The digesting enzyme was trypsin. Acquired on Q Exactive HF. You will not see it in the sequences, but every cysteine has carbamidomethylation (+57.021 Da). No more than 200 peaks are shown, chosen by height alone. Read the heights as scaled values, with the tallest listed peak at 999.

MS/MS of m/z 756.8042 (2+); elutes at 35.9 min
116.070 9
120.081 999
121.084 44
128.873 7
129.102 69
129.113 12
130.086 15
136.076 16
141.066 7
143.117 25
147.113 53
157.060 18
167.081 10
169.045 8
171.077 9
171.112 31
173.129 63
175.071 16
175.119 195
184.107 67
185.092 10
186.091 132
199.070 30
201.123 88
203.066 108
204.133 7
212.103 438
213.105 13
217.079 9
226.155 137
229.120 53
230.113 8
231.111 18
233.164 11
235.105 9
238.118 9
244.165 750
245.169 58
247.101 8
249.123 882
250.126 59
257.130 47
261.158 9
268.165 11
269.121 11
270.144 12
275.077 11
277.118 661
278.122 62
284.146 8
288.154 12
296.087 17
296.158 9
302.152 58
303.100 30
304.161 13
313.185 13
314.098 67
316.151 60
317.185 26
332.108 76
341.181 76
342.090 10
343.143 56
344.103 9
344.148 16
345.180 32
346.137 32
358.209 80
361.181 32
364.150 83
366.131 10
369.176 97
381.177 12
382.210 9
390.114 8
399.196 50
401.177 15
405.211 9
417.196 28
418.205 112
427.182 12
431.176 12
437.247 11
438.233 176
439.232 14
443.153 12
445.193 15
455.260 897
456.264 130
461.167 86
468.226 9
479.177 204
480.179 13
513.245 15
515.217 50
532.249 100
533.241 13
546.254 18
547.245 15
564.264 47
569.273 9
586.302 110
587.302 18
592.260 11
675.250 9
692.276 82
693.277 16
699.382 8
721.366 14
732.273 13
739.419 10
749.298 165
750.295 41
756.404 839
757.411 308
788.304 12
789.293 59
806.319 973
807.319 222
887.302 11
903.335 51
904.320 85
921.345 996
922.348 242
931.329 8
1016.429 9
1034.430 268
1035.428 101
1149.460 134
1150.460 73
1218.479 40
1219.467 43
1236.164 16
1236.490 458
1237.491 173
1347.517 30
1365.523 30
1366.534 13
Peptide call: FESDIDGGCNGGER, high
Chemical formula: C59H89N19O26S
Monoisotopic mass: 1511.5947 Da
Mass error: -0.6 ppm
Share of listed intensity explained: 61%
Bonds covered: 13 of 13
Explained peaks: 120.081 -> imm(F), 121.084 -> imm(F) isotope, 129.113 -> imm(R), 175.071 -> internal SD-CO, 175.119 -> y1, 201.123 -> internal DI-CO, 203.066 -> internal SD, 229.120 -> internal DI, 249.123 -> a2, 250.126 -> a2 isotope, 277.118 -> b2, 278.122 -> b2 isotope, 304.161 -> y2, 314.098 -> internal ESD-H2O, 316.151 -> internal SDI, 332.108 -> internal ESD, 344.148 -> internal DID, 346.137 -> b3-H2O, 361.181 -> y3, 364.150 -> b3, 401.177 -> y4-NH3, 418.205 -> y4, 431.176 -> internal SDID, 445.193 -> internal ESDI, 461.167 -> b4-H2O, 479.177 -> b4, 480.179 -> b4 isotope, 515.217 -> y5-NH3, 532.249 -> y5, 564.264 -> a5, 592.260 -> b5, 675.250 -> y6-NH3, 692.276 -> y6, 693.277 -> y6 isotope, 732.273 -> y7-NH3, 749.298 -> y7, 750.295 -> y7 isotope, 788.304 -> y8-H2O, 789.293 -> y8-NH3, 806.319 -> y8, 807.319 -> y8 isotope, 903.335 -> y9-H2O, 904.320 -> y9-NH3, 921.345 -> y9, 922.348 -> y9 isotope, 1016.429 -> y10-H2O, 1034.430 -> y10, 1035.428 -> y10 isotope, 1149.460 -> y11, 1150.460 -> y11 isotope, 1218.479 -> y12-H2O, 1219.467 -> y12-NH3, 1236.490 -> y12, 1237.491 -> y12 isotope, 1347.517 -> y13-H2O, 1365.523 -> y13, 1366.534 -> y13 isotope